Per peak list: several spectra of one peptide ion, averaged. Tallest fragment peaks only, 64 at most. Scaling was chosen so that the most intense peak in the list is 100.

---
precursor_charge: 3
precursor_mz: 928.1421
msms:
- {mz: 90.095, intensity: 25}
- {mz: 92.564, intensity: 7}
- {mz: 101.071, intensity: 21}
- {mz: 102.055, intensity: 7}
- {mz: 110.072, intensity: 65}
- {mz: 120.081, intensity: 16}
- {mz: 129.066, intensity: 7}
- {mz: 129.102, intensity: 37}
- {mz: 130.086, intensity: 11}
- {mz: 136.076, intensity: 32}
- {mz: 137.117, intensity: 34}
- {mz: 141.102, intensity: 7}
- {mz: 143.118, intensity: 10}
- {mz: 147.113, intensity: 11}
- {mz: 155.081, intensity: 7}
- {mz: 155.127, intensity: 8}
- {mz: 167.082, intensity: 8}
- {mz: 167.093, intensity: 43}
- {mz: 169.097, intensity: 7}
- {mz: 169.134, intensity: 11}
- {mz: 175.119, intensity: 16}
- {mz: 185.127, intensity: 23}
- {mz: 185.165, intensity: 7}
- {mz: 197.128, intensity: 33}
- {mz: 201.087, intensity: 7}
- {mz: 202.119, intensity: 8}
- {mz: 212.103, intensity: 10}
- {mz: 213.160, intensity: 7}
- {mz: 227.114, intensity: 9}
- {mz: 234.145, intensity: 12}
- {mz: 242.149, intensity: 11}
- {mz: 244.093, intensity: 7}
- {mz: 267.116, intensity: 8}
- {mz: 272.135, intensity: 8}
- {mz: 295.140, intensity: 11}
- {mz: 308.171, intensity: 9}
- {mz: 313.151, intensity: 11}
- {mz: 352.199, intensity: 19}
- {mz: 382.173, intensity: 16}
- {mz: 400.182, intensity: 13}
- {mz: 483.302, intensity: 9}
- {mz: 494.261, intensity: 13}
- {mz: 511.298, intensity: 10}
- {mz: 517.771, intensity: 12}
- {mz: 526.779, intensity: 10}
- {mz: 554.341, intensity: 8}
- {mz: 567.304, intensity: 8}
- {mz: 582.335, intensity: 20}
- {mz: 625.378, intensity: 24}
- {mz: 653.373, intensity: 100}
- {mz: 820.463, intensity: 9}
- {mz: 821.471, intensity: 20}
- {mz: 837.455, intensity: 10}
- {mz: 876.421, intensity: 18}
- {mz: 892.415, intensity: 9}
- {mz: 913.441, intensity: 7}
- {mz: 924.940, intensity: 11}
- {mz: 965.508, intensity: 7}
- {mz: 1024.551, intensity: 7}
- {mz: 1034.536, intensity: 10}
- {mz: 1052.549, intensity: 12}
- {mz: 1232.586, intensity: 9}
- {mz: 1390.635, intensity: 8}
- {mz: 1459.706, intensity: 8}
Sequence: SRAPVAAPSQSVATGAVNEIH(cam)TSPYSK [high]
Elemental formula: C119H192N36O41
Organism: Escherichia coli
Explained peaks:
| m/z | ion |
|---|---|
| 101.07 | immonium Q |
| 102.06 | immonium E |
| 110.07 | immonium H |
| 129.07 | int GA |
| 129.10 | y1-H2O |
| 130.09 | y1-NH3 |
| 136.08 | immonium Y |
| 141.10 | int AP-CO |
| 147.11 | y1 |
| 169.10 | int AP |
| 169.13 | int PV-CO |
| 197.13 | int PV |
| 227.11 | b2-NH3 |
| 234.15 | y2 |
| 242.15 | int VAA |
| 244.09 | int NE |
| 295.14 | int PSQ-H2O |
| 308.17 | int IH(cam) |
| 313.15 | int PSQ |
| 400.18 | int PSQS |
| 483.30 | a5 |
| 494.26 | y4 |
| 511.30 | b5 |
| 517.77 | b11-H2O++ |
| 526.78 | b11++ |
| 554.34 | a6 |
| 567.30 | b12-H2O++ |
| 582.34 | b6 |
| 625.38 | a7 |
| 653.37 | b7 |
| 837.46 | b9 |
| 876.42 | y7 |
| 965.51 | b10 |
| 1024.55 | a11 |
| 1034.54 | b11-H2O |
| 1052.55 | b11 |
| 1232.59 | y10 |
| 1459.71 | y13 |

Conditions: The sample material stems from Escherichia coli. Which fragmentation method? HCD.